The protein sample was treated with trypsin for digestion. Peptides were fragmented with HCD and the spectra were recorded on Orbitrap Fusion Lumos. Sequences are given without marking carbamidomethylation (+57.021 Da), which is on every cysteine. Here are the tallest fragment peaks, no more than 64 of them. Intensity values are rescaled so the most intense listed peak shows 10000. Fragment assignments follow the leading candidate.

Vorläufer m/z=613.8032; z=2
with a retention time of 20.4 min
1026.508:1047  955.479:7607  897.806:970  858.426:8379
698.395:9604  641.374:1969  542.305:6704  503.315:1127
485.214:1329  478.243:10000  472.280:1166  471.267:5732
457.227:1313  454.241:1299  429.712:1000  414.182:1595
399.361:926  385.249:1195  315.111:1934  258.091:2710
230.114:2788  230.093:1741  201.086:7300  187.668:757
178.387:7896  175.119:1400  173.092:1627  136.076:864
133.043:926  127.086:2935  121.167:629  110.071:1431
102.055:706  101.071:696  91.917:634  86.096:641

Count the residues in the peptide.
Its length is 12 residues.

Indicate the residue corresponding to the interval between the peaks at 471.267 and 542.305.
A gap of 71.038 fits alanine (A), residue mass 71.037.

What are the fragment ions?
478.24 = y9++; 698.40 = y7; 858.43 = y8; 955.48 = y9; 201.09 = b2; 542.31 = y5; 471.27 = y4; 258.09 = int PC; 641.37 = y6; 315.11 = int PCG; 173.09 = a2; 414.18 = int PCGV; 175.12 = y1; 454.24 = y4-NH3; 1026.51 = y10; 429.71 = y8++; 133.04 = imm C(cam); 102.06 = imm E; 101.07 = imm Q

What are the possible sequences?
* AEAPCGVAPQAR	confident, 99%

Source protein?
Prostasin (PRSS8, Q16651), residues 33 to 44.

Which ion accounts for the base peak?
m/z 478.243: y9++, the last 9 residues (PCGVAPQAR), charge 2+.

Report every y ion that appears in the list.
y1, y4, y5, y6, y7, y8, y9 and y10.